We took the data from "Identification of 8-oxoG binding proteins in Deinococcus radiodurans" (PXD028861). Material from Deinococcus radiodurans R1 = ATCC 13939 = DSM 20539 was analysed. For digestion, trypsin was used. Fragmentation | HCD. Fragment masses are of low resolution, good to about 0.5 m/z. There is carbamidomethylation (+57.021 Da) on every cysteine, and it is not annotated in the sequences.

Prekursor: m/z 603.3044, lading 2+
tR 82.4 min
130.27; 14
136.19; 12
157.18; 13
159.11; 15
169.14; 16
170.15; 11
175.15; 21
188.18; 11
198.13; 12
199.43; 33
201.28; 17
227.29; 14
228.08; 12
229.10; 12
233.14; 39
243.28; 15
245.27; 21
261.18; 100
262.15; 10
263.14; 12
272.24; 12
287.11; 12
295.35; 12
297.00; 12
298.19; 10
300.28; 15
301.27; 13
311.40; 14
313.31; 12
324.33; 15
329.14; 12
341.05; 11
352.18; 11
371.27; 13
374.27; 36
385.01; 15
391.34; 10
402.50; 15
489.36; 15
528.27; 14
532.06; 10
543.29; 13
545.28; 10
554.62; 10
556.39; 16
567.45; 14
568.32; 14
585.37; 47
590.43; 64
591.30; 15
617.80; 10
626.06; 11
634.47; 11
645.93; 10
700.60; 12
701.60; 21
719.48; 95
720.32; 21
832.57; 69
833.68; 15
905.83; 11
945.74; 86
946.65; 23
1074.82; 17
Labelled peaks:
- y1 +R, 175.15
- y3 +LN, 402.50
- y5 +GM, 590.43
- y6 +E, 719.48
- y7 +I, 832.57
- y8 +L, 945.74
- b2 +ME, 261.18
- b3 +L, 374.27
- y1-H2O, 157.18
- y2-NH3, 272.24
- b2-H2O, 243.28
- a2, 233.14
- y5+i, 591.30
- y6+i, 720.32
- y7+i, 833.68
- y8+i, 946.65
Proposed peptide: MELIEGMLNR (prob. 99%)
Mods: none
Elemental formula: C50H88N14O16S2
Share of listed intensity explained: 49%
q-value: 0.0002
Protein: Nitroreductase domain-containing protein (DR_1271, Q9RUW0)
Position in protein: 1-10
Observed mass: 1204.594 Da
Order taken from the database: M1-E2, G6-M7, L8-N9